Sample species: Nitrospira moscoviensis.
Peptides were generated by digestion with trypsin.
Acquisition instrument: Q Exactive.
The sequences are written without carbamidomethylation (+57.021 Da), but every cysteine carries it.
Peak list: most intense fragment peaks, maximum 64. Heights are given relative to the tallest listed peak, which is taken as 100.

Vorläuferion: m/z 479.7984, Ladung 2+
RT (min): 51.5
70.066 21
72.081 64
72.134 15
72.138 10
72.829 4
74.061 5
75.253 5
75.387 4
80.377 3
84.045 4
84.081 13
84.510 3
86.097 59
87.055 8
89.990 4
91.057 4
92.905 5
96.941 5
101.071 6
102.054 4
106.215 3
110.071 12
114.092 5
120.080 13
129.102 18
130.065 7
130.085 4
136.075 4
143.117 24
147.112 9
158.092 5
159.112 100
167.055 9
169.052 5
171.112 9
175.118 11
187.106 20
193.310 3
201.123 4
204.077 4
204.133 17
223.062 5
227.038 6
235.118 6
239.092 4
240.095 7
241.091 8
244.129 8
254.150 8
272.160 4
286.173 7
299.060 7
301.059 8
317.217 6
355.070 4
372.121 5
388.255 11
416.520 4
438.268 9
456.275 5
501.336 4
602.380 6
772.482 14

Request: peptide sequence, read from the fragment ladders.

The precursor has m/z 479.7984 and charge 2+, which gives a neutral mass of 957.582 Da.

y ions in order from the C-terminus, measured from water plus a proton (19.018):
y1 147.112: +128.094 = K
y2 204.133: +57.021 = G
y3 317.217: +113.084 = L/I
y4 388.255: +71.038 = A
y5 501.336: +113.081 = L/I
y6 602.380: +101.044 = T
y8 772.482: +170.102 = a gap, perhaps A + V, or G + L/I
Last y -> MH+ (whole peptide): 186.11 = a gap, perhaps S + V

b series | from N-terminus | start H+ (1.007):
b ion 187.106: +186.099 = a gap, perhaps W, or S + V
b ion 244.129: +57.023 = G

Given the precursor mass, the b ion at 244.129 and the y ion at 602.380 break bonds that are 113.09 apart: L/I

These singly charged ions give only part of the sequence: (186.099 Da)GLTLALGK. Any L could be I.

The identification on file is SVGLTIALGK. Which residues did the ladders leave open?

186.099 Da is SV, whose residues add up to 186.100.
Peptide mass: 957.586 Da (calculated).

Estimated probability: 99%
What each peak is: 147.112 [y1]; 204.133 [y2]; 317.217 [y3]; 388.255 [y4]; 501.336 [y5]; 602.380 [y6]; 772.482 [y8]; 187.106 [b2]; 244.129 [b3]; 129.102 [y1-18]; 130.085 [y1-17]; 159.112 [a2]; 143.117 [internal GL-28]; 171.112 [internal GL]; 254.150 [internal GLT-18]; 272.160 [internal GLT]; 286.173 [internal TIA]; 72.081 [Imm-V]; 74.061 [Imm-T]; 84.081 [Imm-K-17]; 86.097 [Imm-L/I]